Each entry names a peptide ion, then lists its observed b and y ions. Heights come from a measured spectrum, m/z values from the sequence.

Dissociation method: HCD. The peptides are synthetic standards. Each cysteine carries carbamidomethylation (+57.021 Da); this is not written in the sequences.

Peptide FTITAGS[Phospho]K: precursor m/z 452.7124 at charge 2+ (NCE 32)
147.113;82.0 [y1]
249.123;100.0 [b2]
442.170;23.0 [y4]
543.217;68.0 [y5]
656.302;53.0 [y6]
757.349;20.0 [y7]

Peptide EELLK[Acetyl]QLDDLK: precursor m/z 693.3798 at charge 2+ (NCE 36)
147.113;43.0 [y1]
259.092;84.0 [b2]
260.197;54.0 [y2]
372.177;28.0 [b3]
375.224;23.0 [y3]
490.251;37.0 [y4]
603.335;43.0 [y5]
731.393;53.0 [y6]
901.499;100.0 [y7]
1014.583;47.0 [y8]
1127.667;16.0 [y9]

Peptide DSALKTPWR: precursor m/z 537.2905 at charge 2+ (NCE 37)
175.119;33.0 [y1]
203.066;26.8 [b2]
274.103;44.3 [b3]
344.200;8.2 [y5++]
361.198;4.1 [y2]
387.187;5.2 [b4]
400.742;5.2 [y6++]
436.261;7.2 [y7++]
458.251;71.1 [y3]
479.777;11.3 [y8++]
515.282;25.8 [b5]
559.299;100.0 [y4]
616.330;5.2 [b6]
687.394;100.0 [y5]
800.478;39.2 [y6]
871.515;13.4 [y7]

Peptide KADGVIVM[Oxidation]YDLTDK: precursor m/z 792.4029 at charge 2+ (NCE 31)
147.113;83.4 [y1]
200.139;41.7 [b2]
262.140;83.4 [y2]
315.166;100.0 [b3]
363.187;83.4 [y3]
471.256;100.0 [b5]
476.271;83.4 [y4]
584.340;75.0 [b6]
591.298;33.3 [y5]
683.409;50.0 [b7]
754.362;41.7 [y6]
830.444;16.7 [b8]
901.397;25.0 [y7]
1000.466;41.7 [y8]
1113.550;41.7 [y9]
1269.640;16.7 [y11]
1322.666;25.0 [b12]

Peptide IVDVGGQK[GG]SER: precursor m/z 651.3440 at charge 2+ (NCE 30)
175.119;6.0 [y1]
213.160;26.0 [b2]
304.162;2.0 [y2]
328.187;51.0 [b3]
391.194;8.0 [y3]
409.709;3.0 [y6++]
427.255;4.0 [b4]
438.220;14.0 [y7++]
484.277;2.0 [b5]
487.754;14.0 [y8++]
545.268;26.0 [y9++]
594.802;15.0 [y10++]
633.331;9.0 [y4]
761.390;6.0 [y5]
818.411;23.0 [y6]
875.433;100.0 [y7]
911.495;2.0 [b8]
974.501;25.0 [y8]
1089.528;86.0 [y9]
1188.597;7.0 [y10]

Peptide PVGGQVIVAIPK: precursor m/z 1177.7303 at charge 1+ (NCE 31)
147.113;2.0 [y1]
197.128;3.0 [b2]
244.166;10.0 [y2]
311.171;3.0 [b4]
428.287;4.0 [y4]
439.230;33.0 [b5]
527.355;6.0 [y5]
538.298;72.0 [b6]
640.439;3.0 [y6]
651.382;56.0 [b7]
750.451;42.0 [b8]
821.488;100.0 [b9]
934.572;36.0 [b10]

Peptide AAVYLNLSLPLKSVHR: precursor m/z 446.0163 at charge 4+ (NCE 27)
143.081;14.0 [b2]
175.119;6.0 [y1]
242.150;13.0 [b3]
279.508;9.0 [y7+++]
312.178;3.0 [y2]
313.690;4.0 [y5++]
317.203;1.0 [y8+++]
370.232;4.0 [y6++]
405.213;8.0 [b4]
411.246;2.0 [y3]
418.759;100.0 [y7++]
459.617;2.0 [y12+++]
475.301;25.0 [y8++]
498.278;13.0 [y4]
513.972;3.0 [y13+++]
518.297;7.0 [b5]
518.817;50.0 [y9++]
546.995;1.0 [y14+++]
575.359;26.0 [y10++]
626.373;16.0 [y5]
632.380;42.0 [y11++]
688.922;30.0 [y12++]
739.457;6.0 [y6]
745.424;2.0 [b7]
770.454;13.0 [y13++]
836.510;22.0 [y7]
949.594;2.0 [y8]
1036.626;3.0 [y9]

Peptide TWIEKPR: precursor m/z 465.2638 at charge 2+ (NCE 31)
175.119;2.0 [y1]
272.172;12.0 [y2]
288.134;44.0 [b2]
321.700;7.0 [y5++]
400.267;17.0 [y3]
401.218;2.0 [b3]
414.740;12.0 [y6++]
529.309;43.0 [y4]
642.393;100.0 [y5]
828.473;3.0 [y6]

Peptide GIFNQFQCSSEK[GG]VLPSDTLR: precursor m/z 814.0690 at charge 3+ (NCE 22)
171.113;2.0 [b2]
175.119;3.0 [y1]
318.181;6.0 [b3]
344.685;7.0 [y6++]
401.227;5.0 [y7++]
560.283;9.0 [b5]
571.830;5.0 [y9++]
688.362;100.0 [y6]
707.351;7.0 [b6]
723.383;4.0 [y12++]
770.846;13.0 [b12++]
801.446;29.0 [y7]
820.380;18.0 [b13++]
835.410;6.0 [b7]
867.428;9.0 [y14++]
876.922;27.0 [b14++]
900.515;7.0 [y8]
940.962;16.0 [y15++]
1004.991;7.0 [y16++]
1062.013;14.0 [y17++]
1135.547;13.0 [y18++]
1298.547;5.0 [b11]

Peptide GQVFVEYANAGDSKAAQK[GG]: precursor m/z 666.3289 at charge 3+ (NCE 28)
186.087;100.0 [b2]
261.156;34.0 [y1]
285.156;41.0 [b3]
389.214;7.0 [y2]
432.224;6.0 [b4]
460.251;7.0 [y3]
531.289;12.0 [y4]
552.276;6.0 [y10++]
587.794;5.0 [y11++]
660.335;7.0 [b6]
669.326;17.0 [y12++]
733.849;18.0 [y13++]
746.416;15.0 [y6]
783.381;25.0 [y14++]
856.916;23.0 [y15++]
861.442;14.0 [y7]
894.436;5.0 [b8]
906.450;21.0 [y16++]
918.464;37.0 [y8]
989.501;21.0 [y9]
1103.544;27.0 [y10]
1174.581;16.0 [y11]
1337.644;7.0 [y12]

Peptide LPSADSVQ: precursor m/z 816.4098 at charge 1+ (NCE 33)
147.076;43.4 [y1]
211.144;37.7 [b2]
246.145;15.1 [y2]
298.176;22.6 [b3]
369.213;34.0 [b4]
448.204;7.6 [y4]
484.240;100.0 [b5]
571.272;54.7 [b6]
670.341;28.3 [b7]
703.326;66.0 [y7]

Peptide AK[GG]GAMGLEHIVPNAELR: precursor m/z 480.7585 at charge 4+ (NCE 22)
175.119;3.0 [y1]
221.624;2.0 [b4++]
244.645;5.0 [y4++]
288.203;32.0 [y2]
314.182;3.0 [b2]
350.193;19.0 [y6++]
371.204;3.0 [b3]
407.885;2.0 [b11+++]
417.246;29.0 [y3]
440.236;1.0 [b12+++]
442.241;7.0 [b4]
488.283;29.0 [y4]
501.929;2.0 [b14+++]
505.248;12.0 [b9++]
561.790;33.0 [b10++]
573.281;2.0 [b5]
589.320;2.0 [y10++]
602.326;12.0 [y5]
611.324;100.0 [b11++]
630.303;3.0 [b6]
645.862;1.0 [y11++]
659.850;5.0 [b12++]
674.373;9.0 [y12++]
699.378;7.0 [y6]
716.872;25.0 [b13++]
739.893;3.0 [y13++]
752.390;7.0 [b14++]
1221.641;3.0 [b11]